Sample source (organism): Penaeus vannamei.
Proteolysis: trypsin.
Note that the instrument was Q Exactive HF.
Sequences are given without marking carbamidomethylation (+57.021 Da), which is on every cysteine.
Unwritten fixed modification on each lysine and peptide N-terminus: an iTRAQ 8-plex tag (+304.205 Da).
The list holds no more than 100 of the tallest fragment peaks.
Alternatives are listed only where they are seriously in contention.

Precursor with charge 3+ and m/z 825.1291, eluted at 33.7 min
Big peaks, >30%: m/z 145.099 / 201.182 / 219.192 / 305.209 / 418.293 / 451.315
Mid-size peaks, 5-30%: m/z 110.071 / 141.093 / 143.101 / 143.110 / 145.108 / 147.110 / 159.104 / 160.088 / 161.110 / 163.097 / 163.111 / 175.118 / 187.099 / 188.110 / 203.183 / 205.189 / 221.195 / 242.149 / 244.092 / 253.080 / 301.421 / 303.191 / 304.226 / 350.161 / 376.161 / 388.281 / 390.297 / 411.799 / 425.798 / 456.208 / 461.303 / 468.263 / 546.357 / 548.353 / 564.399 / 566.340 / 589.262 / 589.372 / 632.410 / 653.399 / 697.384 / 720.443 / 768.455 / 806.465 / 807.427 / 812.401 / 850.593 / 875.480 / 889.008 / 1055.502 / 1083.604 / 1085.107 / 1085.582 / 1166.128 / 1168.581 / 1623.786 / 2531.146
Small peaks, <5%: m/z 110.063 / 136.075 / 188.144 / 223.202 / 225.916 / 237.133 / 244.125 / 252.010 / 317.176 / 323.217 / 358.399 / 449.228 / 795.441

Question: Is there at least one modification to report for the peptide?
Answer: No.

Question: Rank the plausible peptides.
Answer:
- LKPTEQLNEDMDK	99%

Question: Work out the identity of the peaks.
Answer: 305.209: whole tag, 390.297: a1, 418.293: b1, 425.798: b2^2+, 451.315: y1, 456.208: internal PTEQ, 566.340: y2, 589.372: b5^2+, 653.399: b6^2+, 697.384: y3, 812.401: y4, 850.593: b2, 889.008: b10^2+, 1055.502: y6, 1168.581: y7, 1623.786: y11

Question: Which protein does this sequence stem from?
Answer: Anion exchange protein (A0AB39A5P4), residues 7 to 19 (other genes whose proteins hold it: 1).

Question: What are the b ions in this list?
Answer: b1, b2, b5, b6 and b10.

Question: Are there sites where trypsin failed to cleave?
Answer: None present.

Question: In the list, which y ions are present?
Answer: y1, y2, y3, y4, y6, y7 and y11.